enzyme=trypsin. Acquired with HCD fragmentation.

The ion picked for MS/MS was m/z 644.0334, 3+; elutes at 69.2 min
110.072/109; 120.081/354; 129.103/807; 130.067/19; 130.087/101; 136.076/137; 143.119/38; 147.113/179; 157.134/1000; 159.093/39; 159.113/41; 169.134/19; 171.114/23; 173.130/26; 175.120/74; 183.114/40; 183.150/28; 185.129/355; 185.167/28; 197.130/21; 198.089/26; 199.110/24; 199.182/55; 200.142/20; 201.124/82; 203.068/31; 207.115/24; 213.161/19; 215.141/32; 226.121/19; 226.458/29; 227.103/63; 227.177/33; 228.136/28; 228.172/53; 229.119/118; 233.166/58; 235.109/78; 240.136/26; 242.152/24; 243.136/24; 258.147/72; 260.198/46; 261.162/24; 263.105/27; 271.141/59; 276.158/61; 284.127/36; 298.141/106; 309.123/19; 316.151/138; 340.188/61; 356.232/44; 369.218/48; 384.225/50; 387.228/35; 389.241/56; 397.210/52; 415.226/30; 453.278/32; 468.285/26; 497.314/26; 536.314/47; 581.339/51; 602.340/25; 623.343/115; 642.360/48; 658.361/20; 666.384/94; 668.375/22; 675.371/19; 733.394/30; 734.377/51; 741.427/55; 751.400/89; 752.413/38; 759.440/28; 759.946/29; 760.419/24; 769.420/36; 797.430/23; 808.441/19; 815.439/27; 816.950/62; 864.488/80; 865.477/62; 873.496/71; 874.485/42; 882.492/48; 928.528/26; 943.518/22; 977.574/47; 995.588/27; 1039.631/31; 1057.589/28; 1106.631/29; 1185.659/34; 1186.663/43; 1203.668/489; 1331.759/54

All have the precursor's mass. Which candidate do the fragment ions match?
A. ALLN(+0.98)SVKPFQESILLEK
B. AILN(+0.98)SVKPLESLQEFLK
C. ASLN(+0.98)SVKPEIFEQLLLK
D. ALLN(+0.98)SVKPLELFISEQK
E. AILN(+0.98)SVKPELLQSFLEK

The answer is AILN(+0.98)SVKPELLQSFLEK, option E.

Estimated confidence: very high, 99%
Interpreted peaks:
m/z 147.113: y1
m/z 276.158: y2
m/z 389.241: y3
m/z 536.314: y4
m/z 623.343: y5
m/z 751.400: y6
m/z 864.488: y7
m/z 977.574: y8
m/z 1106.631: y9
m/z 1203.668: y10
m/z 602.340: y10^2+
m/z 1331.759: y11
m/z 666.384: y11^2+
m/z 759.440: y13^2+
m/z 816.950: y14^2+
m/z 873.496: y15^2+
m/z 185.129: b2
m/z 129.103: y1-H2O
m/z 130.087: y1-NH3
m/z 258.147: y2-H2O
m/z 130.067: y2-NH3^2+
m/z 733.394: y6-H2O
m/z 734.377: y6-NH3
m/z 1185.659: y10-H2O
m/z 808.441: y14-NH3^2+
m/z 581.339: b6-H2O
m/z 157.134: a2
m/z 199.110: int(PE-CO)
m/z 199.182: int(IL-CO)
m/z 201.124: int(LN(+0.98)-CO)
m/z 203.068: int(N(+0.98)S)
m/z 207.115: int(SF-CO)
m/z 215.141: int(EL-CO)
m/z 227.103: int(PE)
m/z 227.177: int(IL)
m/z 228.172: int(VK)
m/z 229.119: int(LN(+0.98))
m/z 233.166: int(FL-CO)
m/z 235.109: int(SF)
m/z 242.152: int(LQ)
m/z 243.136: int(EL)
m/z 261.162: int(FL)
m/z 298.141: int(LN(+0.98)S-H2O)
m/z 316.151: int(LN(+0.98)S)
m/z 340.188: int(PEL)
m/z 468.285: int(KPEL)
m/z 120.081: immonium F
m/z 759.946: y13^2+ isotope
m/z 1186.663: y10-H2O isotope